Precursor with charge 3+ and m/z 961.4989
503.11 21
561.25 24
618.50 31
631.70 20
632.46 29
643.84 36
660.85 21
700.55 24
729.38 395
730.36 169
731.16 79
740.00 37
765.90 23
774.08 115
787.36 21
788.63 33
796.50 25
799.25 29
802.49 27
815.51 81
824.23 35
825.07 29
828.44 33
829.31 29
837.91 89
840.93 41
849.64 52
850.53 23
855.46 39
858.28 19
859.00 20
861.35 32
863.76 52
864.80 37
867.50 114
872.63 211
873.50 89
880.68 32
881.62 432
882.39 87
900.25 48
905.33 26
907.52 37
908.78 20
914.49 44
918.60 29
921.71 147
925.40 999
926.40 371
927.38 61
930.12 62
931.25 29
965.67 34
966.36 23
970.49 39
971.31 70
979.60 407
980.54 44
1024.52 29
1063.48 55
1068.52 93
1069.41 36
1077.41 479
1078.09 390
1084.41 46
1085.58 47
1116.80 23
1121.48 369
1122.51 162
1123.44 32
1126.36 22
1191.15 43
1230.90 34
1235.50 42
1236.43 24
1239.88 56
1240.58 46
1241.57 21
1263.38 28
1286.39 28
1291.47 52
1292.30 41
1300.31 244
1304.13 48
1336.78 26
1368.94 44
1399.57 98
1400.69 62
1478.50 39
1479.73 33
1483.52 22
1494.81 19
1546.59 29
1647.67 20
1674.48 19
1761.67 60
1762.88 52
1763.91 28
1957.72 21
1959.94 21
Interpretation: (cam)-LIPHNPNAGLSDLM(ox)TNPVPVPEVQEK (uncertain); else LIPH(cam)NPNAGLSDLM(ox)TNPVPVPEVQEK (outside chance)
Precursor neutral mass: 2881.475 Da
Peak assignments (top candidate): {"503.11": "y4", "729.38": "y6 or b6", "774.08": "b14^2", "815.51": "b15-18^2", "828.44": "y7", "867.50": "y24^3", "872.63": "b16-18^2", "881.62": "b16^2", "914.49": "b8", "921.71": "b17-17^2", "925.40": "y8", "926.40": "y8 isotope", "971.31": "b9", "979.60": "b18^2", "1024.52": "y9", "1068.52": "b20-18^2 or y20-18^2", "1077.41": "y20^2 or b20^2", "1084.41": "b10", "1121.48": "y10", "1122.51": "y10 isotope", "1235.50": "y11", "1236.43": "y11 isotope", "1300.31": "y24^2", "1304.13": "b24^2", "1336.78": "y12", "1399.57": "b13", "1400.69": "b13 isotope", "1483.52": "y13", "1546.59": "b14", "1647.67": "b15", "1761.67": "b16"}

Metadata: Source species: Mus musculus. Recorded for this sample: material: heart ventricle lysate. Proteins were subjected to digestion with trypsin. The instrument was LTQ Orbitrap Discovery, and the fragmentation method was CID. Fragment m/z values are accurate only to about 0.5.